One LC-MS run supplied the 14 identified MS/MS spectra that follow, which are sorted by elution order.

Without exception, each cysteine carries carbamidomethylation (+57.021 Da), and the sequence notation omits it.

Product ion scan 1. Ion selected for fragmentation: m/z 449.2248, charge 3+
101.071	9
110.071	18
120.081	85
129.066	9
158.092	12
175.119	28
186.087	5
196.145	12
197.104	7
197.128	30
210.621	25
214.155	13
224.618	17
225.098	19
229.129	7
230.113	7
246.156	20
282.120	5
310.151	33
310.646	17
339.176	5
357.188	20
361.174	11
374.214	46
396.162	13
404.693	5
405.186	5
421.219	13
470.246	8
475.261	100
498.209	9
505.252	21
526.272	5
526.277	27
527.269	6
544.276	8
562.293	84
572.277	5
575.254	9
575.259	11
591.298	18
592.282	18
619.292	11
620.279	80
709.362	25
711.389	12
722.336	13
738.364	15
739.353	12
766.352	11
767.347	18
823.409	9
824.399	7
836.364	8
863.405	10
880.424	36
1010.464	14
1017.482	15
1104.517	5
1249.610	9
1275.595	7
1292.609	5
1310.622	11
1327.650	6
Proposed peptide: QISHGNFSTQAR, probability 99%
Calculated mass: 1344.6535 Da; Explained intensity: 68%
Fragment assignments:
175.119	y1
246.156	y2
374.214	y3
475.261	y4
562.293	y5
709.362	y6
823.409	y7
880.424	y8
1017.482	y9
1104.517	y10
158.092	y1-NH3
229.129	y2-NH3
357.188	y3-NH3
863.405	y8-NH3
224.618	b4-H2O++
505.252	b5-H2O
619.292	b6-H2O
620.279	b6-NH3
310.151	b6-H2O++
310.646	b6-NH3++
767.347	b7-NH3
101.071	a1
214.155	a2
197.104	SH-CO internal
225.098	SH internal
230.113	TQ internal
282.120	SHG internal
396.162	SHGN internal
110.071	H immonium
120.081	F immonium

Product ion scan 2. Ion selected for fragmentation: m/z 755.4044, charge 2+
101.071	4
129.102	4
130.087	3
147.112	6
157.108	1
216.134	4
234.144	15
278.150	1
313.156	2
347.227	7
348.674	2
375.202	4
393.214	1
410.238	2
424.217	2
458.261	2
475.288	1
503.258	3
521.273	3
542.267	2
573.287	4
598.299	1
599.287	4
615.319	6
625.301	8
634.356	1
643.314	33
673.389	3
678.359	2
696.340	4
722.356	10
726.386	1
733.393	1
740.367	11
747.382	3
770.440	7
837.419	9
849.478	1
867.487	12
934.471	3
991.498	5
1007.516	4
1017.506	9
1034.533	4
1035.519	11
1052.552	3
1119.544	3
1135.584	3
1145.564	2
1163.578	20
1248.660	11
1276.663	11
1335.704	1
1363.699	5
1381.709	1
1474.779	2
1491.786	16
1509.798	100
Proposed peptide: RPSNSTPPPTQLSK, probability 99%
Calculated mass: 1508.7947 Da; Explained intensity: 83%
Fragment assignments:
147.112	y1
234.144	y2
347.227	y3
475.288	y4
673.389	y6
770.440	y7
867.487	y8
542.267	b5
643.314	b6
740.367	b7
837.419	b8
934.471	b9
1035.519	b10
1163.578	b11
1276.663	b12
1363.699	b13
129.102	y1-H2O
130.087	y1-NH3
216.134	y2-H2O
458.261	y4-NH3
849.478	y8-H2O
625.301	b6-H2O
722.356	b7-H2O
1017.506	b10-H2O
1145.564	b11-H2O
573.287	b11-H2O++
615.319	a6
1135.584	a11
1248.660	a12
1335.704	a13
1509.798	precursor
393.214	TPPP internal
424.217	PPTQ internal
521.273	PPPTQ internal
634.356	PPPTQL internal
101.071	Q immonium

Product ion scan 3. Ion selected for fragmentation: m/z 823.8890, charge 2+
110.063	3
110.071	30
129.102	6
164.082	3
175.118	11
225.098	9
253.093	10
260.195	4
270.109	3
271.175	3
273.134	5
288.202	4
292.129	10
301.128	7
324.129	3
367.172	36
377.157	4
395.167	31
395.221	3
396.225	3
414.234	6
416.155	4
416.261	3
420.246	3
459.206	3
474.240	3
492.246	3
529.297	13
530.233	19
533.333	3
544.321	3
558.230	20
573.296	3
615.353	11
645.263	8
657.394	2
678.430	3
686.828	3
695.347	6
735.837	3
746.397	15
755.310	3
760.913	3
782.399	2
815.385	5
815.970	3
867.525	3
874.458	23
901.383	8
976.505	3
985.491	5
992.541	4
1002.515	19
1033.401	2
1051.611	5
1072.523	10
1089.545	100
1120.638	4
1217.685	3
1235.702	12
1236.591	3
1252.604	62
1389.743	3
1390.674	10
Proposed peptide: AADHYSQQMAQQLR, probability 99%
Calculated mass: 1645.7631 Da; Explained intensity: 77%
Fragment assignments:
175.118	y1
288.202	y2
416.261	y3
544.321	y4
615.353	y5
746.397	y6
874.458	y7
1002.515	y8
1089.545	y9
1252.604	y10
695.347	y11++
395.167	b4
558.230	b5
645.263	b6
901.383	b8
271.175	y2-NH3
985.491	y8-NH3
1072.523	y9-NH3
686.828	y11-NH3++
377.157	b4-H2O
755.310	b7-H2O
367.172	a4
530.233	a5
815.385	precursor-NH3++
225.098	DH-CO internal
253.093	DH internal
273.134	HY-CO internal
301.128	HY internal
324.129	ADH internal
416.155	DHY internal
110.071	H immonium

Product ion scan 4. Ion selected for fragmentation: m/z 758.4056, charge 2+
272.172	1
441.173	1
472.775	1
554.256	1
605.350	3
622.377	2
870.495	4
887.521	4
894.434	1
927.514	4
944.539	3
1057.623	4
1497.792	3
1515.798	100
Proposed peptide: GGGGTELGPPAPPRPR, probability 90%
Calculated mass: 1514.7954 Da; Explained intensity: 98%
Fragment assignments:
272.172	y2
622.377	y5
887.521	y8
944.539	y9
472.775	y9++
1057.623	y10
894.434	b11
605.350	y5-NH3
870.495	y8-NH3
927.514	y9-NH3
441.173	b6-H2O
554.256	b7-H2O
1515.798	precursor

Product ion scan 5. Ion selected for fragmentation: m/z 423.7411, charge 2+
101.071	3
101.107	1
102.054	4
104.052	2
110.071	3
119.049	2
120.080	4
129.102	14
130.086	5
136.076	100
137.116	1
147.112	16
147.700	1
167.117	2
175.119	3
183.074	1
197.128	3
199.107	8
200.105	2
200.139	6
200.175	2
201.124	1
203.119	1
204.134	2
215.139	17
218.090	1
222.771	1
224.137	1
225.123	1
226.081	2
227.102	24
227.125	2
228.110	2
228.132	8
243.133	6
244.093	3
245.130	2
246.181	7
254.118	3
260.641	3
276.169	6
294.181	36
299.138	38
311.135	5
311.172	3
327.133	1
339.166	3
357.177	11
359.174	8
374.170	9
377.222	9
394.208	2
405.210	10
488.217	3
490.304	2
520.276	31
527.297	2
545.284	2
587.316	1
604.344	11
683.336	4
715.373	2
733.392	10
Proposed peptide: LENIMVK, probability 99%
Calculated mass: 845.4681 Da; Explained intensity: 29%
Fragment assignments:
147.112	y1
246.181	y2
377.222	y3
490.304	y4
604.344	y5
733.392	y6
243.133	b2
357.177	b3
129.102	y1-H2O
130.086	y1-NH3
587.316	y5-NH3
715.373	y6-H2O
225.123	b2-H2O
339.166	b3-H2O
683.336	b6-NH3
215.139	a2
359.174	NIM internal
488.217	ENIM internal
101.107	K immonium
102.054	E immonium
104.052	M immonium

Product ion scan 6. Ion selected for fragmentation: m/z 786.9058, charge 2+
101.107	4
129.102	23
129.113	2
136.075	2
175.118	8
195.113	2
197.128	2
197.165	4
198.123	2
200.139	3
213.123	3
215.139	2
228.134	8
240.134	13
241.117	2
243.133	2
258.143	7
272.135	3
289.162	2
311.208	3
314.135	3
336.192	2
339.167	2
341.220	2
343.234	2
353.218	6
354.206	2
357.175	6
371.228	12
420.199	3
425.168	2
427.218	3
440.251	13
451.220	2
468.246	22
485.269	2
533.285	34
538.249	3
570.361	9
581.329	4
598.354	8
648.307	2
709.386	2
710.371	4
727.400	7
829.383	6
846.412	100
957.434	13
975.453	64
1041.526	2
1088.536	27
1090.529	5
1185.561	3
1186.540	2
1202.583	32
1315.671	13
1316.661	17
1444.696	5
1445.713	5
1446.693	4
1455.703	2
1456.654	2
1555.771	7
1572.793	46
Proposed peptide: KELNIEPTDLMNR, probability 99%
Calculated mass: 1571.7977 Da; Explained intensity: 82%
Fragment assignments:
175.118	y1
289.162	y2
420.199	y3
533.285	y4
648.307	y5
846.412	y7
975.453	y8
1088.536	y9
1202.583	y10
1315.671	y11
1444.696	y12
258.143	b2
371.228	b3
485.269	b4
598.354	b5
727.400	b6
272.135	y2-NH3
829.383	y7-NH3
957.434	y8-H2O
1185.561	y10-NH3
240.134	b2-H2O
241.117	b2-NH3
353.218	b3-H2O
354.206	b3-NH3
468.246	b4-NH3
581.329	b5-NH3
709.386	b6-H2O
710.371	b6-NH3
101.107	a1
343.234	a3
570.361	a5
1572.793	precursor
200.139	LN-CO internal
215.139	EL-CO internal
228.134	LN internal
243.133	EL internal
314.135	PTD internal
339.167	ELN-H2O internal
341.220	LNI internal
357.175	ELN internal
427.218	PTDL internal
129.113	R immonium

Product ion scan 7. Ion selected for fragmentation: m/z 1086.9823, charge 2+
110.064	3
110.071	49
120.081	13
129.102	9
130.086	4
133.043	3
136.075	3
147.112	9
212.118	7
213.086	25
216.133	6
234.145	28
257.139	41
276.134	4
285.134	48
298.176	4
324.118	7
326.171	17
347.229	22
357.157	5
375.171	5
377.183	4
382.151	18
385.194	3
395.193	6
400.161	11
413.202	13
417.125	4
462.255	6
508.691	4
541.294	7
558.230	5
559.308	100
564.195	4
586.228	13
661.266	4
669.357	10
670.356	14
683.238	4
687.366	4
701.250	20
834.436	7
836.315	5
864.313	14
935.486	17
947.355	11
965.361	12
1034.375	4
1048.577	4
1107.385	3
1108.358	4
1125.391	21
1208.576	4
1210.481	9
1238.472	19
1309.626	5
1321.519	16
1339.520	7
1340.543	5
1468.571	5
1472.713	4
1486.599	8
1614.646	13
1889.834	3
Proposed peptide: HFDGEDYTCITFQPDLSK, probability 99%
Calculated mass: 2171.9470 Da; Explained intensity: 91%
Fragment assignments:
147.112	y1
234.145	y2
347.229	y3
462.255	y4
559.308	y5
687.366	y6
834.436	y7
935.486	y8
1048.577	y9
1309.626	y11
1472.713	y12
285.134	b2
400.161	b3
586.228	b5
701.250	b6
864.313	b7
965.361	b8
1125.391	b9
1238.472	b10
1339.520	b11
1486.599	b12
1614.646	b13
129.102	y1-H2O
130.086	y1-NH3
216.133	y2-H2O
541.294	y5-H2O
669.357	y6-H2O
382.151	b3-H2O
683.238	b6-H2O
947.355	b8-H2O
1107.385	b9-H2O
1321.519	b11-H2O
661.266	b11-H2O++
1468.571	b12-H2O
257.139	a2
558.230	a5
836.315	a7
1210.481	a10
213.086	PD internal
276.134	FQ internal
326.171	PDL internal
357.157	TCI-H2O internal
375.171	TCI internal
377.183	TFQ internal
413.202	PDLS internal
417.125	DGED internal
110.071	H immonium
120.081	F immonium
133.043	C(cam) immonium
136.075	Y immonium

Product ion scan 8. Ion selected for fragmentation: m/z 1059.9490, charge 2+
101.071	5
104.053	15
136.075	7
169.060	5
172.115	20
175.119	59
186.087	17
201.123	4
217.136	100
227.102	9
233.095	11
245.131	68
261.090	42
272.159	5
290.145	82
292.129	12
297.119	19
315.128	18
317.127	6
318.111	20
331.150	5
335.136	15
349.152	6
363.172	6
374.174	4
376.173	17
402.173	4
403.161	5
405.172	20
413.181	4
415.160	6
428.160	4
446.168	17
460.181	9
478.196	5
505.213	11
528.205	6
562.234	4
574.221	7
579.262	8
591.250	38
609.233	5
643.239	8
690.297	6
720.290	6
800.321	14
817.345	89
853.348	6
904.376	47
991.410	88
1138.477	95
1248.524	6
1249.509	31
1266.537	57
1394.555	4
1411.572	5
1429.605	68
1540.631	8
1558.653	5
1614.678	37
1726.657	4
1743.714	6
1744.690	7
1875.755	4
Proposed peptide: MIMEGQYQFSSPEWDDR, probability 99%
Calculated mass: 2117.8823 Da; Explained intensity: 89%
Fragment assignments:
175.119	y1
290.145	y2
405.172	y3
591.250	y4
720.290	y5
817.345	y6
904.376	y7
991.410	y8
1138.477	y9
1266.537	y10
1429.605	y11
1614.678	y13
1743.714	y14
245.131	b2
376.173	b3
505.213	b4
562.234	b5
690.297	b6
853.348	b7
574.221	y4-NH3
800.321	y6-NH3
1248.524	y10-H2O
1249.509	y10-NH3
1540.631	y12-NH3
217.136	a2
186.087	GQ internal
227.102	PE internal
233.095	ME-CO internal
261.090	ME internal
292.129	QY internal
297.119	EGQ-H2O internal
315.128	EGQ internal
318.111	MEG internal
349.152	GQY internal
374.174	IME internal
413.181	PEW internal
446.168	MEGQ internal
528.205	PEWD internal
643.239	PEWDD internal
101.071	Q immonium
104.053	M immonium
136.075	Y immonium

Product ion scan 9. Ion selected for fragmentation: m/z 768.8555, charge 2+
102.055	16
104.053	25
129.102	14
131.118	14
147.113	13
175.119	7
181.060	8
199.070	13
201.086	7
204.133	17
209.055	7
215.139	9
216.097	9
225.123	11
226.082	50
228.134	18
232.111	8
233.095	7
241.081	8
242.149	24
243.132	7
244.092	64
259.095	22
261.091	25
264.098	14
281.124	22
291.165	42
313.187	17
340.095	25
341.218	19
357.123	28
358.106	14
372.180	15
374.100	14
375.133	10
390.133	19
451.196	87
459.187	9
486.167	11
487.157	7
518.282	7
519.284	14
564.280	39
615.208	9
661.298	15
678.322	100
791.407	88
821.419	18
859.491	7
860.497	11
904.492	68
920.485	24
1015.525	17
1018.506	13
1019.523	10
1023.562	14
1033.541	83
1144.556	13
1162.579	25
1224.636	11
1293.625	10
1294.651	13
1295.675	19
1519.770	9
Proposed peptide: ENMEELLNLCSGK, probability 99%
Calculated mass: 1535.6960 Da; Explained intensity: 70%
Fragment assignments:
147.113	y1
204.133	y2
291.165	y3
451.196	y4
564.280	y5
678.322	y6
791.407	y7
904.492	y8
1033.541	y9
1162.579	y10
1293.625	y11
244.092	b2
375.133	b3
129.102	y1-H2O
661.298	y6-NH3
1015.525	y9-H2O
1144.556	y10-H2O
226.082	b2-H2O
357.123	b3-H2O
358.106	b3-NH3
486.167	b4-H2O
615.208	b5-H2O
102.055	a1
216.097	a2
215.139	EL-CO internal
225.123	EL-H2O internal
228.134	LN internal
233.095	ME-CO internal
243.132	EL internal
261.091	ME internal
341.218	LLN internal
390.133	MEE internal
104.053	M immonium

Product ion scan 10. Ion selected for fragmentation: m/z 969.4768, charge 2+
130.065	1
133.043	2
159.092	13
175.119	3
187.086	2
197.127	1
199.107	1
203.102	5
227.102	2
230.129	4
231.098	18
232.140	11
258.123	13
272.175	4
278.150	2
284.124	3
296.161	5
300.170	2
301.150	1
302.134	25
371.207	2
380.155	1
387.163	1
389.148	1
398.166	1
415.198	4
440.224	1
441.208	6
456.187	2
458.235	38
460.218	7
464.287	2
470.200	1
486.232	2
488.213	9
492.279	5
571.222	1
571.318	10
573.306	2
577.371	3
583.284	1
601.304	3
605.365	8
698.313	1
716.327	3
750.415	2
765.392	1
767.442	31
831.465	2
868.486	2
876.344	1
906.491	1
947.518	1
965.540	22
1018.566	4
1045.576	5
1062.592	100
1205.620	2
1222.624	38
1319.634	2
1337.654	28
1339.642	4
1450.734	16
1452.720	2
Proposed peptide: TEAWLDCPPTPVLPEGR, probability 99%
Calculated mass: 1936.9353 Da; Explained intensity: 92%
Fragment assignments:
175.119	y1
232.140	y2
458.235	y4
571.318	y5
767.442	y7
868.486	y8
965.540	y9
1062.592	y10
1222.624	y11
1337.654	y12
1450.734	y13
231.098	b2
302.134	b3
488.213	b4
716.327	b6
440.224	y4-H2O
441.208	y4-NH3
750.415	y7-NH3
1319.634	y12-H2O
284.124	b3-H2O
470.200	b4-H2O
583.284	b5-H2O
698.313	b6-H2O
203.102	a2
460.218	a4
197.127	PV internal
199.107	PT internal
227.102	PE internal
230.129	AW-CO internal
258.123	AW internal
272.175	WL-CO internal
278.150	PPT-H2O internal
296.161	PPT internal
300.170	WL internal
371.207	AWL internal
387.163	EAW internal
389.148	LDC internal
415.198	WLD internal
456.187	CPPT internal
486.232	AWLD internal
492.279	PPTPV internal
605.365	PPTPVL internal
133.043	C(cam) immonium
159.092	W immonium

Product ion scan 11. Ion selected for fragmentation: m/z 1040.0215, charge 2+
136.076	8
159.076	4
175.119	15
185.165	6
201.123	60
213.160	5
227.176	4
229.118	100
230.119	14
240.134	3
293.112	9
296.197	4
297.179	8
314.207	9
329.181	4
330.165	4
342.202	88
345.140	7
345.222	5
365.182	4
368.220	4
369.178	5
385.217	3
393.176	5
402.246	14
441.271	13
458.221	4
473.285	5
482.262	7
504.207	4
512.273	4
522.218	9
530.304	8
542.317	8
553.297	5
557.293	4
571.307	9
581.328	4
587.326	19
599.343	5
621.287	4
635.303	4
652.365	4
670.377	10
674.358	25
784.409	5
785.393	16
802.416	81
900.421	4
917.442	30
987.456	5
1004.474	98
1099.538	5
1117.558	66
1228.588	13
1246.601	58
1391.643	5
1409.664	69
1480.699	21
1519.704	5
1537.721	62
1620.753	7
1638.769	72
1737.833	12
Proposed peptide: DLLVTGAYEISDQSGGAGGLR, probability 99%
Calculated mass: 2078.0280 Da; Explained intensity: 91%
Fragment assignments:
175.119	y1
345.222	y3
402.246	y4
473.285	y5
530.304	y6
587.326	y7
674.358	y8
802.416	y9
917.442	y10
1004.474	y11
1117.558	y12
1246.601	y13
1409.664	y14
1480.699	y15
1537.721	y16
1638.769	y17
1737.833	y18
229.118	b2
342.202	b3
441.271	b4
542.317	b5
599.343	b6
670.377	b7
385.217	y4-NH3
784.409	y9-H2O
785.393	y9-NH3
900.421	y10-NH3
987.456	y11-NH3
1099.538	y12-H2O
1228.588	y13-H2O
1391.643	y14-H2O
1519.704	y16-H2O
1620.753	y17-H2O
581.328	b6-H2O
652.365	b7-H2O
201.123	a2
314.207	a3
159.076	TG internal
185.165	LV-CO internal
213.160	LV internal
227.176	LL internal
293.112	YE internal
329.181	VTGA internal
330.165	EIS internal
393.176	TGAY internal
136.076	Y immonium

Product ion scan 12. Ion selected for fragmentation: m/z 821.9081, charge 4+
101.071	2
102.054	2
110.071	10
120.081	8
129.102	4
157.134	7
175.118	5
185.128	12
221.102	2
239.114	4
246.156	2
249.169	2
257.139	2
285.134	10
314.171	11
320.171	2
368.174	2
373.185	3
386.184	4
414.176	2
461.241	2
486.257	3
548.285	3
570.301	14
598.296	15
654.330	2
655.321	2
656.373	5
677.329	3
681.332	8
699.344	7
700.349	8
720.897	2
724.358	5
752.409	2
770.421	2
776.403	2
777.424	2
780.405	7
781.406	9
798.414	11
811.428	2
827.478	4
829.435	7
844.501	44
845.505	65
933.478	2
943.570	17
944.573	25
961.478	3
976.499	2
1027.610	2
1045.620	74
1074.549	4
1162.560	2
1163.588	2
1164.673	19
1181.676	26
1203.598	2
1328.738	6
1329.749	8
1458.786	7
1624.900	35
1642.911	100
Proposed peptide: DLKETLEFADQENQVAHLELGQVECQLK, probability 90%
Calculated mass: 3283.6031 Da; Explained intensity: 9%
Fragment assignments:
548.285	y4
677.329	y5
776.403	y6
961.478	y8
1074.549	y9
1203.598	y10
933.478	y16++
486.257	b4
829.435	b7
976.499	b8
1162.560	b10
129.102	y1-H2O
811.428	b7-H2O
101.071	Q immonium
102.054	E immonium
110.071	H immonium
120.081	F immonium

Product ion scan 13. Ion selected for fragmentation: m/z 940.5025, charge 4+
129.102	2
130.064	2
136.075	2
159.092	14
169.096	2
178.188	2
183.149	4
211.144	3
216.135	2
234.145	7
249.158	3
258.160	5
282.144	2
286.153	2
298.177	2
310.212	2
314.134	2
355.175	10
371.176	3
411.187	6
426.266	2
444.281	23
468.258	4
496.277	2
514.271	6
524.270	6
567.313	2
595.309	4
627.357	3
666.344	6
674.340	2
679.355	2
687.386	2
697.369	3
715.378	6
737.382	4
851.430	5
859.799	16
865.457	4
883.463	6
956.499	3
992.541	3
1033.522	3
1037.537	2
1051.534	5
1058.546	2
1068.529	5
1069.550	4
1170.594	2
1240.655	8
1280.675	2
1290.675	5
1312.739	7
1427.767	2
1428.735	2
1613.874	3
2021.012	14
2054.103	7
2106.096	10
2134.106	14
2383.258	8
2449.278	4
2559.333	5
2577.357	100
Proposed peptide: WVAGSTLPAWIPPSELAAANLSVDTTYRPHIPISK, probability 90%
Calculated mass: 3757.9832 Da; Explained intensity: 73%
Fragment assignments:
234.145	y2
444.281	y4
1312.739	y11
1427.767	y12
1613.874	y14
956.499	y17++
2054.103	y19
2383.258	y22
1240.655	y23++
2577.357	y24
859.799	y24+++
286.153	b2
715.378	b7
883.463	b9
1069.550	b10
129.102	y1-H2O
216.135	y2-H2O
426.266	y4-H2O
2559.333	y24-H2O
1280.675	y24-NH3++
697.369	b7-H2O
865.457	b9-H2O
1051.534	b10-H2O
258.160	a2
687.386	a7
169.096	PA internal
183.149	LP-CO internal
211.144	LP internal
282.144	PPS internal
298.177	PIS internal
314.134	PSE internal
355.175	PAW internal
411.187	PPSE internal
468.258	LPAW internal
524.270	PPSEL internal
595.309	PPSELA internal
136.075	Y immonium
159.092	W immonium

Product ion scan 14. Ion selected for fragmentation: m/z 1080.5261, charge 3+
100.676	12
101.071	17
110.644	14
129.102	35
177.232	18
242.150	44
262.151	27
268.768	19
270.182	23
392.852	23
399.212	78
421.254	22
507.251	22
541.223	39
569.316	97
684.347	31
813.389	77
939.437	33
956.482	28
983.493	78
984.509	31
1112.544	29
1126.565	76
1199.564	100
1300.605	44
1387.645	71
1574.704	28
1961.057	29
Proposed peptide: QDAKDPTSLLGVLQAEADSTSEGLEDAVHSR, probability 90%
Calculated mass: 3238.5590 Da; Explained intensity: 78%
Fragment assignments:
262.151	y2
399.212	y3
569.316	y5
684.347	y6
813.389	y7
983.493	y9
1112.544	y10
1199.564	y11
1300.605	y12
1387.645	y13
956.482	b9
1126.565	b11
541.223	b5-NH3
939.437	b9-NH3
101.071	a1
242.150	LQ internal
270.182	LGV internal

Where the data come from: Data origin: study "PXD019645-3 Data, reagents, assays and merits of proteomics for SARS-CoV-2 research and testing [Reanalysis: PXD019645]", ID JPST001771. Sample conditions: material: cells. The digest was prepared with trypsin. Note that the instrument was Orbitrap Fusion Lumos.